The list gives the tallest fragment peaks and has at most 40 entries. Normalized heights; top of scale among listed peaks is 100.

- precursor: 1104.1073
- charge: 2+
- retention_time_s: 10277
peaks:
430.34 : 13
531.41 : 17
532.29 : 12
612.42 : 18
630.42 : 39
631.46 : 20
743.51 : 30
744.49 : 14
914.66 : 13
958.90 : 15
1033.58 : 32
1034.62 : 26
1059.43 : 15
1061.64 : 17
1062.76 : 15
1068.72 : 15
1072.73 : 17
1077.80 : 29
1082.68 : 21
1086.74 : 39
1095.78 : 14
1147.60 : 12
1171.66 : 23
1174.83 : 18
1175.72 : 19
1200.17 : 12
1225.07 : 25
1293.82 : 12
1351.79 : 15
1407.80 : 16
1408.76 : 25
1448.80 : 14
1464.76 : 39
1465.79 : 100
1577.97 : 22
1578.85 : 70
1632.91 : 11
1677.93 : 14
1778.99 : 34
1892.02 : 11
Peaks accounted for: b2 (430.34), b3 (531.41), b4-H2O (612.42), b4 (630.42), b4 iso1 (631.46), b5 (743.51), b5 iso1 (744.49), b8 (914.66), y10 (1033.58), y10 iso1 (1034.62), b9 (1061.64), b9 iso1 (1062.76), b10 (1174.83), y12 (1293.82), y14 (1407.80), y15 (1464.76), y16 (1577.97)
Best match: [TMT6plex]-SITVIGGGFLGSELAC[Carbamidomethyl]ALGR (prob. 90%)
PTMs: a TMT 6/10/11-plex tag on the N-terminus and carbamidomethylation on C16
Chemical formula: C94[13C]4H164N25[15N]O29S
Theoretical neutral mass: 2206.1983 Da
Precursor error: +0.8 ppm
Explained intensity: 39%
Backbone bonds with an ion: 8 of 19
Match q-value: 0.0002
Observed mass: 2206.200 Da

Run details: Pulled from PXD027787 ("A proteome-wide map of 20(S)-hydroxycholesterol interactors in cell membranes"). Organism of origin: Mus musculus. Sample details: strain: NIH3T3; material: cell lysate; extract: biotinylated 20(S)-hydroxycholesterol probe pulldown; method: TMT6plex labelling, real-time search. enzyme=trypsin. Peptides were fragmented with CID. Fragment tolerance: 0.5 m/z.